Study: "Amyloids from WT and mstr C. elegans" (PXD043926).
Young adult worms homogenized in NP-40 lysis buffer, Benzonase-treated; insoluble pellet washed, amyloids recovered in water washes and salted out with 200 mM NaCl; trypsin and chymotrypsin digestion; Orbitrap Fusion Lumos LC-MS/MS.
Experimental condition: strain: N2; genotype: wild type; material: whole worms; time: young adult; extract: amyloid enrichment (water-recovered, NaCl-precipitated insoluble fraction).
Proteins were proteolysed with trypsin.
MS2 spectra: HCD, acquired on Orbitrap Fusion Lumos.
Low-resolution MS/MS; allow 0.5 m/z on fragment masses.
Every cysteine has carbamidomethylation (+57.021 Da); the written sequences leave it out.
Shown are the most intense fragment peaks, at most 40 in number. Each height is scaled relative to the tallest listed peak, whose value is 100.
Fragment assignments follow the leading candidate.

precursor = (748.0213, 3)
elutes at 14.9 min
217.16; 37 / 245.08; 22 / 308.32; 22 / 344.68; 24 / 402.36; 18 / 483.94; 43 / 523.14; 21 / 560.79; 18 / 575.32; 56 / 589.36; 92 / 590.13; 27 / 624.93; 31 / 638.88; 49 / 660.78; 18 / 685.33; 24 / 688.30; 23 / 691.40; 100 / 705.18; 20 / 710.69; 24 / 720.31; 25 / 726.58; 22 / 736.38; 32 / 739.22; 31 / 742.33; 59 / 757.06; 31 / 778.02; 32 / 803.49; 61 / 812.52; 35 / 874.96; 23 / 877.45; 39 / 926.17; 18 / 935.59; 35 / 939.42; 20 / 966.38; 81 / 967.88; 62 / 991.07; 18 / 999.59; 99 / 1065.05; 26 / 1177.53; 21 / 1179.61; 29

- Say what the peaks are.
  y5: 575.32
y6 +I: 688.30
y6++: 344.68
y7 +D: 803.49
y7++: 402.36
y8 +Y: 966.38
y8++: 483.94
y11 +GGV: 1179.61
y16++: 874.96
y17++ +E: 939.42
y18++ +G: 967.88
y19+++ +H: 691.40
b3 +GIH: 308.32
b11++: 560.79
b12 +G: 1177.53
b12++: 589.36
b13++ +V: 638.88
b14++ +Y: 720.31
b15++ +D: 778.02
b10-H2O++: 523.14
b18-H2O++: 926.17
precursor-H2O+++: 742.33

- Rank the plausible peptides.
  GIHGEHSESEGGVYDISNKAR
Certainty: near certain, 99%

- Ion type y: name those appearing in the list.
  y5, y6, y7, y8, y11, y16, y17, y18 and y19.

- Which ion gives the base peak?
  m/z 691.40 is assigned as y19+++, that is, the last 19 residues (HGEHSESEGGVYDISNKAR), charge 3+.

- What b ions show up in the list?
  b3, b11, b12, b13, b14 and b15.

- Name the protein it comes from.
  Probable arginine kinase F46H5.3 (F46H5.3, Q10454), residues 350 to 370.